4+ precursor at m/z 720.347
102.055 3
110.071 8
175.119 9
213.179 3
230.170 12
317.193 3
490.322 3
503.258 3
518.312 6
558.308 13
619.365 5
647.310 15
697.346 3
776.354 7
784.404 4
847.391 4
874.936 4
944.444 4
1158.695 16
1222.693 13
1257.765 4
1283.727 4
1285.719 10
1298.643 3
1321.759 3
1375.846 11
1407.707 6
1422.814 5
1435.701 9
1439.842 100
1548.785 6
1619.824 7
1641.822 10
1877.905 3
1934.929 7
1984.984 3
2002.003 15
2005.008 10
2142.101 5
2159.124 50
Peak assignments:
| m/z | ion |
|---|---|
| 175.119 | y1 |
| 317.193 | y3 |
| 503.258 | y5 |
| 647.310 | y7 |
| 776.354 | y8 |
| 847.391 | y9 |
| 944.444 | y10 |
| 558.308 | b4 |
| 784.404 | b6 |
| 1298.643 | b11 |
| 1435.701 | b12 |
| 1548.785 | b13 |
| 1619.824 | b14 |
| 874.936 | b15^2+ |
| 1877.905 | b16 |
| 1934.929 | b17 |
| 1407.707 | a12 |
| 102.055 | immonium E |
| 110.071 | immonium H |
| 230.170 | cleaved tag |
Top candidate: [TMT6plex]-GAAEPEAQLSN[Deamidated]HLAEEGPAEGSGEAAR (confidence 85%); [TMT6plex]-GAAEPEAQ[Deamidated]LSNHLAEEGPAEGSGEAAR (confidence 5%)
Molecular formula: C116[13C]4H189N34[15N]O47
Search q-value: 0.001
Protein match: Chloride intracellular channel protein 6 (CLIC6, Q96NY7)
Residues: 405-431
Organism: Homo sapiens

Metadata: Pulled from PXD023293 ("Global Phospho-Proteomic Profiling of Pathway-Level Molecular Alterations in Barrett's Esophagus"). The origin of the sample is Homo sapiens. The sample: material: esophageal biopsy; multiplexed: Barrett's esophagus, paired adjacent normal and non-Barrett's control biopsies. Proteolysis: trypsin. Acquisition instrument: Q Exactive HF-X. Note that fragments of known charge are reported as if singly charged.